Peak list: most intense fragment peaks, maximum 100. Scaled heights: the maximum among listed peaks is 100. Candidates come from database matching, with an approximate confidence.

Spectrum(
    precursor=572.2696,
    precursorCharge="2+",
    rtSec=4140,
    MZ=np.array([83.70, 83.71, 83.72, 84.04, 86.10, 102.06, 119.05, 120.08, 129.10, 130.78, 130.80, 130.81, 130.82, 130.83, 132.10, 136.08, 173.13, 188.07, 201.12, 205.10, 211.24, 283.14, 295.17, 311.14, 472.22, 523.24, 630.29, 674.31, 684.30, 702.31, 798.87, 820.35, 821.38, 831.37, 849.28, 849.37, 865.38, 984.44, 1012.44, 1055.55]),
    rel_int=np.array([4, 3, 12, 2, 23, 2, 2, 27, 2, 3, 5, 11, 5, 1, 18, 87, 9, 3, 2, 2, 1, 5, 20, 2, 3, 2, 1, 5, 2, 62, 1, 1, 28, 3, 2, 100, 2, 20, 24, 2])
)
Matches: {"ARDETEFYL": "99%"}
Formula: C51H74N12O18
Theoretical neutral mass: 1142.5244 Da
Intensity explained: 85%
Cleavages seen: 4 of 8
Residues whose order the peaks leave open: A1-E4, T5-E6
Peak assignments:
132.10 → y1
295.17 → y2
472.22 → b4
702.31 → b6
849.37 → b7
1012.44 → b8
684.30 → b6-H2O
831.37 → b7-H2O
674.31 → a6
821.38 → a7
984.44 → a8
283.14 → int(FY-CO)
311.14 → int(FY)
84.04 → E-H2O immonium
86.10 → L/I immonium
102.06 → E immonium
120.08 → F immonium
136.08 → Y immonium

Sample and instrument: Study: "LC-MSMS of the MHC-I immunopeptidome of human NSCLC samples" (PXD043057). The sample was sourced from Homo sapiens. The sample: material: lung tumor tissue; clinical group: non-small cell lung carcinoma; extract: MHC class I immunoprecipitation (W6/32), eluted peptides. Proteolytic digestion was not part of the sample preparation. Source instrument: orbitrap.